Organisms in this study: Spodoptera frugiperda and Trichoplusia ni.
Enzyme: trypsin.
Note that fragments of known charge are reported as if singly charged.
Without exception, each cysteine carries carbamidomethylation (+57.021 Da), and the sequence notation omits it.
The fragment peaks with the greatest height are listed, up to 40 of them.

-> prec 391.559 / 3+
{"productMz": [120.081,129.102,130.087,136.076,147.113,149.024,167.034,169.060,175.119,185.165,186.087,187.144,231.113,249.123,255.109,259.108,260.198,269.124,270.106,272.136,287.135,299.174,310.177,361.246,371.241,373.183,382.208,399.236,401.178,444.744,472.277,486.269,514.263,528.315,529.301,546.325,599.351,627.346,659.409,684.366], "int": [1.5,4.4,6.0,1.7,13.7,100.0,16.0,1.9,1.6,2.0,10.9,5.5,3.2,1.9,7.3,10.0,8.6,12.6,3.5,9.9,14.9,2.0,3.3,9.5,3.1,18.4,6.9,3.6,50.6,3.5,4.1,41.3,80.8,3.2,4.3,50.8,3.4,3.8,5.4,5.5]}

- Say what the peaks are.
    147.11 y1 +K
  260.20 y2 +I
  361.25 y3 +T
  546.33 y5 +GQ
  659.41 y6 +I
  272.14 b2 +DR
  401.18 b3 +E
  514.26 b4 +L
  627.35 b5 +I
  684.37 b6 +G
  129.10 y1-H2O
  130.09 y1-NH3
  472.28 y4-NH3
  528.32 y5-H2O
  529.30 y5-NH3
  255.11 b2-NH3
  249.12 b4-NH3^2
  373.18 a3
  486.27 a4
  599.35 a5
  186.09 int GQ
  269.12 int GQT-H2O
  287.14 int GQT
  299.17 int IGQ
  399.24 int REL

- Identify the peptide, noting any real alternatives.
  DRELIGQTIK [very high]

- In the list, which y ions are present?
  y1, y2, y3, y5 and y6.